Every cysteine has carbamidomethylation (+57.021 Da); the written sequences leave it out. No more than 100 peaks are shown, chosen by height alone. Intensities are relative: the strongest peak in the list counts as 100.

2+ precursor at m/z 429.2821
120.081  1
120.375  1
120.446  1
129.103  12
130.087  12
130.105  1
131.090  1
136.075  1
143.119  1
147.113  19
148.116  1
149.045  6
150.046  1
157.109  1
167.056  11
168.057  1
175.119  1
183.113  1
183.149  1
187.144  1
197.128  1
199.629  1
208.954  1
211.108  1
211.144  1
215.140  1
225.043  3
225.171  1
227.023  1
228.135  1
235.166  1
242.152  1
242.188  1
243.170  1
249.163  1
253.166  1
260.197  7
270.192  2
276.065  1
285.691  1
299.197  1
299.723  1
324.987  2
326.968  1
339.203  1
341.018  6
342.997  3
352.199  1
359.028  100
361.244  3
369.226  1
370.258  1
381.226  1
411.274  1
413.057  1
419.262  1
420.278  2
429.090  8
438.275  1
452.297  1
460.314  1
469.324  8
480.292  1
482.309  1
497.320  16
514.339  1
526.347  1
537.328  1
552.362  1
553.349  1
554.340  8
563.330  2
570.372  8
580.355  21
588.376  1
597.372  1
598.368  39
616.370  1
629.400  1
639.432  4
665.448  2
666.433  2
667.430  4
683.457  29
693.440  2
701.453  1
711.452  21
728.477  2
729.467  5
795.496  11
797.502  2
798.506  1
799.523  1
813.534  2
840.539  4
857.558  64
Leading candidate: RLQVTLK
ID confidence: 90%
Other possibilities: n/a
Modified residues: none | Formula: C38H72N12O10 | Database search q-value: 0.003 | Order not shown by the fragments: none
Assigned peaks:
y1: 147.113
y2: 260.197
y3: 361.244
y4: 460.314
y5: 588.376
y6: 701.453
b2: 270.192
b4: 497.320
b4^2: 249.163
b5: 598.368
b6: 711.452
y1-H2O: 129.103
y1-NH3: 130.087
y2-H2O: 242.188
y2-NH3: 243.170
b2-NH3: 253.166
b3-NH3: 381.226
b4-NH3: 480.292
b5-H2O: 580.355
b6-H2O: 693.440
a3: 370.258
a4: 469.324
a5: 570.372
a6: 683.457
prec-H2O^2: 420.278
prec: 857.558
internal-TL-CO: 187.144
internal-TL-H2O: 197.128
internal-TL: 215.140
internal-QV: 228.135
internal-LQ: 242.152
y1-H2O iso1: 130.105
y1-NH3 iso1: 131.090
y1 iso1: 148.116

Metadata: The study's record names Spodoptera frugiperda and Trichoplusia ni. Recorded for this sample: strain: High Five; material: cells; extract: tryptic peptides, high pH reversed-phase prefractionated; method: MaxQuant Andromeda peak list, HCD FTMS. Digestion protease: trypsin. Note that fragments of known charge are reported as if singly charged.